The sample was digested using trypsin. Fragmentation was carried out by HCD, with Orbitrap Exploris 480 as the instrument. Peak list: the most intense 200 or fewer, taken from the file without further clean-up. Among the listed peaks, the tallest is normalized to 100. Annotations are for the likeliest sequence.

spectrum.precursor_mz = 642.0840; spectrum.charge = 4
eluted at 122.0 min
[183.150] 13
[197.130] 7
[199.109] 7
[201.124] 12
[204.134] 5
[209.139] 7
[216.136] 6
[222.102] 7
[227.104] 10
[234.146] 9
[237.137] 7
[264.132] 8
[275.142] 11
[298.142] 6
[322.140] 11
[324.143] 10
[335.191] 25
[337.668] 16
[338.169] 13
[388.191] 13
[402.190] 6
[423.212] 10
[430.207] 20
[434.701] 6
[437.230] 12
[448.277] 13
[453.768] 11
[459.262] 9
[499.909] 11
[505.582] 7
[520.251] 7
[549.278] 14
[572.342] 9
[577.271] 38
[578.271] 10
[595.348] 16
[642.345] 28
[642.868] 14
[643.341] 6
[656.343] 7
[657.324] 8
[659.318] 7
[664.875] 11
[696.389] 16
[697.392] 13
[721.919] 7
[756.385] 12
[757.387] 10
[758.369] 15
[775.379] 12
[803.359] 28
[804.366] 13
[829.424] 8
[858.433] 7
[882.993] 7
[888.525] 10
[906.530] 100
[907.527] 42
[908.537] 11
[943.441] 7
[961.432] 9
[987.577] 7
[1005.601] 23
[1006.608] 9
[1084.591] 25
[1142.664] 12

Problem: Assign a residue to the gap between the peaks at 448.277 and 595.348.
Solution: The match is phenylalanine (F): gap 147.071, residue mass 147.068.

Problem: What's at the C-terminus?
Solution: Lysine, symbol K.

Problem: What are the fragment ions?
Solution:
int(VP) 197.130
int(PE-28) 199.109
int(HV-28) 209.139
y2-18 216.136
int(PE) 227.104
y2 234.146
int(HV) 237.137
int(TGY) 322.140
y3 335.191
b6^2 337.668
b6^2+i 338.169
b7^2 402.190
int(WHV) 423.212
b4 430.207
int(LWH) 437.230
y4 448.277
y8^2 453.768
int(PLTF) 459.262
int(SERF) 520.251
a5 549.278
int(PLTFI) 572.342
b5 577.271
b5+i 578.271
y5 595.348
y11^2 664.875
y6 696.389
y6+i 697.392
a7 775.379
b7 803.359
b7+i 804.366
y8-18 888.525
y8 906.530
y8+i 907.527
y8+2i 908.537
b9-18 943.441
b9 961.432
y9-18 987.577
y9 1005.601
y9+i 1006.608
y10 1142.664

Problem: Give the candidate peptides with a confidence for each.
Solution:
1. GSERFPETGYLWHVPLTFITSK (high, 99%)

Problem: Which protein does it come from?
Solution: Endoplasmic reticulum aminopeptidase 1 (Erap1, Q9EQH2), residues 541 to 562.